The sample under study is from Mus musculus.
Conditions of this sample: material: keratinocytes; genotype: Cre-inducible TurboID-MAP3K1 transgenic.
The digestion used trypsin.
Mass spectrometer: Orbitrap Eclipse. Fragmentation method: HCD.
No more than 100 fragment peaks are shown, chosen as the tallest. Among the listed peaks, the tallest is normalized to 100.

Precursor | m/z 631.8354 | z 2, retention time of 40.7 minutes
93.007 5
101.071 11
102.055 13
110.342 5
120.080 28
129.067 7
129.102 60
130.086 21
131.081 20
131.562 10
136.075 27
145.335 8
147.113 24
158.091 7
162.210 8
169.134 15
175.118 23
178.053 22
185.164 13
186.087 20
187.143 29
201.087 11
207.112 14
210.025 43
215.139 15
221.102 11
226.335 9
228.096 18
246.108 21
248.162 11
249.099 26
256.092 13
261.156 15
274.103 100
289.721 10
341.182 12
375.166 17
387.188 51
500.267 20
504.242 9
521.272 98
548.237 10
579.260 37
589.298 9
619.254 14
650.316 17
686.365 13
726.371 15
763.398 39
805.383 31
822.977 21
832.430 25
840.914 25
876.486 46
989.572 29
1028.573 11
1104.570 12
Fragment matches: y1 at 147.113, y2 at 261.156, y4 at 521.272, y5 at 650.316, y6 at 763.398, y7 at 876.486, y8 at 989.572, b2 at 274.103, b3 at 387.188, b4 at 500.267, y1-18 at 129.102, y1-17 at 130.086, y4-17 at 504.242, b2-18 at 256.092, a1 at 131.081, a2 at 246.108, int PYN at 375.166, Imm-E at 102.055, Imm-Y at 136.075
First choice: [Carbamidomethyl]-TDLLLEPYNK
Probability: 50%
Next best: TD[Carbamidomethyl]LLLEPYNK (confidence 25%)
The doubt is over which residue is modified.
Observed mass: 1261.656 Da